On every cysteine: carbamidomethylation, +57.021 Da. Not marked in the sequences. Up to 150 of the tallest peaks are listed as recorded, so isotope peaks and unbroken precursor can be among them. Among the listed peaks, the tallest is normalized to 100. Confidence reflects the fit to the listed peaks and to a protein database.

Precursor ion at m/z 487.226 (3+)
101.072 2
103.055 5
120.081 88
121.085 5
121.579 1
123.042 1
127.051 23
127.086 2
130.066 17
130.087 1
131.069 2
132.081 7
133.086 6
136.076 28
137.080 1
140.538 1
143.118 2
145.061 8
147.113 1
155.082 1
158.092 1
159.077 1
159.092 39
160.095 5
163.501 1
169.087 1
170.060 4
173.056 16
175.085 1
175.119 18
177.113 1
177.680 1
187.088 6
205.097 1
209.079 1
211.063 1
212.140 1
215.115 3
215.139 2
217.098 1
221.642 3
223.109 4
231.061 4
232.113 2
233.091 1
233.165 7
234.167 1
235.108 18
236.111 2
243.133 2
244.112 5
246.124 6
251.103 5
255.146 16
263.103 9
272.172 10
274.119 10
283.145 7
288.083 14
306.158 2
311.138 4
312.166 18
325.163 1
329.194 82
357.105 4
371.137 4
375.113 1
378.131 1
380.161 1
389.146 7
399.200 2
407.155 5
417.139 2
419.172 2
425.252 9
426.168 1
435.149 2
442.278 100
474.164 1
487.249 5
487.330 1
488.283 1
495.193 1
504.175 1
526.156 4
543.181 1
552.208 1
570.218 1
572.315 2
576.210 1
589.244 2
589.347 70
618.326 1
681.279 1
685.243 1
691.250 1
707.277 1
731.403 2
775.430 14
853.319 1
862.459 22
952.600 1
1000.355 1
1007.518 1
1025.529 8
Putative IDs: {"GDDFYSWFLGPR": 0.99}
Modified residues: none; Formula: C70H90N16O19; Calculated monoisotopic mass: 1458.6568 Da; Cleavages seen: 10 of 11; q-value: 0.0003; Protein match: sphingolipid C(9)-methyltransferase (SMACR_02133, A0A8S8ZW78); Protein's organism: Sordaria macrospora; Measured neutral mass: 1458.656 Da; Order not shown by the fragments: G1-D2
Peak assignments: 175.119 y1 +R, 272.172 y2 +P, 329.194 y3 +G, 442.278 y4 +L, 221.642 y4^2, 589.347 y5 +F, 775.430 y6 +W, 862.459 y7 +S, 1025.529 y8 +Y, 173.056 b2 +GD, 288.083 b3 +D, 435.149 b4 +F, 685.243 b6 +YS, 158.092 y1-NH3, 255.146 y2-NH3, 312.166 y3-NH3, 425.252 y4-NH3, 572.315 y5-NH3, 1007.518 y8-H2O, 417.139 b4-H2O, 853.319 b7-H2O, 145.061 a2, 407.155 a4, 127.086 internal GP-CO, 155.082 internal GP, 223.109 internal YS-CO, 231.061 internal DD, 233.091 internal YS-H2O, 235.108 internal DF-CO, 246.124 internal SW-CO, 251.103 internal YS, 263.103 internal DF, 274.119 internal SW, 283.145 internal FY-CO, 311.138 internal FY, 378.131 internal DDF, 426.168 internal DFY, 120.081 Imm-F, 136.076 Imm-Y, 159.092 Imm-W, 121.085 Imm-F+i, 137.080 Imm-Y+i, 160.095 Imm-W+i, 236.111 internal DF-CO+i

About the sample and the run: Species: Sordaria macrospora. The sample: material: mycelium; medium: biomalt maize medium (BMM), liquid; time: 3 days growth; extract: anti-TagRFP-T pulldown, in-gel tryptic digest. The digestion used trypsin. The mass spectrometer used for acquisition was Q Exactive HF. Charge deconvolution was applied to those fragments whose charge was readable.